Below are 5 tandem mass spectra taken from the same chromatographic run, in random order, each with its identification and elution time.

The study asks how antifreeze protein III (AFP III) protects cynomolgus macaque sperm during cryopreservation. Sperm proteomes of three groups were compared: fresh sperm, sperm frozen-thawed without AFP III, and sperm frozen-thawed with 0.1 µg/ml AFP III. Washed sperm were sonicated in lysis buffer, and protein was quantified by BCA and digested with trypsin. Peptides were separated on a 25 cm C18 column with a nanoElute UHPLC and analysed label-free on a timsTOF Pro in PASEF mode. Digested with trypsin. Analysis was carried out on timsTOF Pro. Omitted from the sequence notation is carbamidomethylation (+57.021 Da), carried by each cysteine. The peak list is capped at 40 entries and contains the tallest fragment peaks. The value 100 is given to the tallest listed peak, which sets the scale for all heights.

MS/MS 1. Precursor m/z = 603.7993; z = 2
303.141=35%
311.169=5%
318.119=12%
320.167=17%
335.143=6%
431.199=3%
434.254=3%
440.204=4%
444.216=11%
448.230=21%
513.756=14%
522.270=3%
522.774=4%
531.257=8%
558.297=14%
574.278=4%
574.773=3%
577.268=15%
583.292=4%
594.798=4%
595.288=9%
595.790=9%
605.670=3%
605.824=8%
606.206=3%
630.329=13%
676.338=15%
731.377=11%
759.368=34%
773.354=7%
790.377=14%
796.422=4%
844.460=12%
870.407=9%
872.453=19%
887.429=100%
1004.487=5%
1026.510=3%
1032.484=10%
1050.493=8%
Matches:
1) YRPNVELCR, 99%
Fragment assignments: 335.143 y2; 448.230 y3; 577.268 y4; 676.338 y5; 790.377 y6; 887.429 y7; 444.216 y7²⁺; 522.270 y8²⁺; 320.167 b2; 531.257 b4; 630.329 b5; 759.368 b6; 872.453 b7; 1032.484 b8; 318.119 y2-NH3; 431.199 y3-NH3; 773.354 y6-NH3; 870.407 y7-NH3; 1026.510 y8-NH3; 513.756 y8-NH3²⁺; 303.141 b2-NH3; 731.377 a6; 844.460 a7; 1004.487 a8; 594.798 precursor-H2O²⁺; 595.288 precursor-NH3²⁺; 311.169 PNV internal; 595.790 precursor-NH3²⁺ 13C
tR = 10.6 min

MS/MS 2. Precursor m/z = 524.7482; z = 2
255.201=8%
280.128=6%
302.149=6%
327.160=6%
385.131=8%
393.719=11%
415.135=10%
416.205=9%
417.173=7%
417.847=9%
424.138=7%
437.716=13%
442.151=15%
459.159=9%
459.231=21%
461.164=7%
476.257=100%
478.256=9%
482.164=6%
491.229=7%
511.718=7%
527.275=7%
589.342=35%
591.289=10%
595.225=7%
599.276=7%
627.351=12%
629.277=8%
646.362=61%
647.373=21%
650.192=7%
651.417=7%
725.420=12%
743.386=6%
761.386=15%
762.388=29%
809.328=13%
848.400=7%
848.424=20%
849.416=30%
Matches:
1) EASDGIMVAR, 90%
Fragment assignments: 476.257 y4; 589.342 y5; 646.362 y6; 761.386 y7; 848.424 y8; 459.231 y4-NH3; 743.386 y7-H2O; 416.205 y8-NH3²⁺; 385.131 b4-H2O; 442.151 b5-H2O; 302.149 GIM internal; 417.173 DGIM internal
tR = 53.5 min

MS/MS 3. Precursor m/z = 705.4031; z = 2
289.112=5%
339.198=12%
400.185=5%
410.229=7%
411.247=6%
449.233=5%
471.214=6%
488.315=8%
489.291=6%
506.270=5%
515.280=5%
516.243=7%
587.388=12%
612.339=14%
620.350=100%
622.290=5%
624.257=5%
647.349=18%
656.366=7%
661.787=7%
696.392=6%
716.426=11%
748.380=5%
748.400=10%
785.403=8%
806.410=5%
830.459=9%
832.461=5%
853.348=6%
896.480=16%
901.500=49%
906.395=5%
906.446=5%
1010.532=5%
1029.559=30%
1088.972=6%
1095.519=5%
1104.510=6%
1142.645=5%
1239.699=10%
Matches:
1) VAPLQANEVSILR, 99%
Fragment assignments: 488.315 y4; 587.388 y5; 716.426 y6; 830.459 y7; 901.500 y8; 1029.559 y9; 515.280 y9²⁺; 1142.645 y10; 1239.699 y11; 620.350 y11²⁺; 506.270 y9-H2O²⁺; 647.349 y12-NH3²⁺; 806.410 b8-NH3; 696.392 precursor-H2O²⁺; 339.198 PLQ internal
tR = 42.7 min

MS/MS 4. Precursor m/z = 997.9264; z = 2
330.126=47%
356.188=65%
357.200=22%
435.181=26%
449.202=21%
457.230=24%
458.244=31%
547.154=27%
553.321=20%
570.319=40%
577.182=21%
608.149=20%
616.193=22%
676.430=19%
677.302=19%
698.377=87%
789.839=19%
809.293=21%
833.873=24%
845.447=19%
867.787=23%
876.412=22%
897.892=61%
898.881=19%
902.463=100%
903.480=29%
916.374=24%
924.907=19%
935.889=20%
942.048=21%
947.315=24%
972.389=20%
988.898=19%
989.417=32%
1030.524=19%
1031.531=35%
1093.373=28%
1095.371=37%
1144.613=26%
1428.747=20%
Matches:
1) EAESCDCLQGFQLTHSL, 99%
Fragment assignments: 356.188 y3; 457.230 y4; 570.319 y5; 698.377 y6; 845.447 y7; 902.463 y8; 1030.524 y9; 789.839 y13²⁺; 897.892 y15²⁺; 330.126 b3; 577.182 b5; 1093.373 b9; 924.907 y16-NH3²⁺; 947.315 b8-H2O; 989.417 precursor-NH3²⁺
tR = 51.8 min

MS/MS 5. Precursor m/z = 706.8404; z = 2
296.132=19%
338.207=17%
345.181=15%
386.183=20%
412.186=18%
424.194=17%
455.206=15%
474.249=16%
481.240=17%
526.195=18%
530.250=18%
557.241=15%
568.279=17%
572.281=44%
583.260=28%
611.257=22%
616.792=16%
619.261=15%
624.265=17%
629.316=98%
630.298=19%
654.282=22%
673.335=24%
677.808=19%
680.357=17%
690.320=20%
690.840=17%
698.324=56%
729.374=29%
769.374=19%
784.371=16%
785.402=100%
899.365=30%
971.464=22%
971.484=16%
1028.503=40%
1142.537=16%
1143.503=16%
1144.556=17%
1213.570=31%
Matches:
1) AQANGWGVMVSHR, 99%
Fragment assignments: 629.316 y5; 785.402 y7; 971.484 y8; 1028.503 y9; 1142.537 y10; 1213.570 y11; 784.371 b8; 424.194 b5-H2O; 611.257 b6-NH3; 698.324 precursor-NH3²⁺; 455.206 MVSH internal
tR = 17.3 min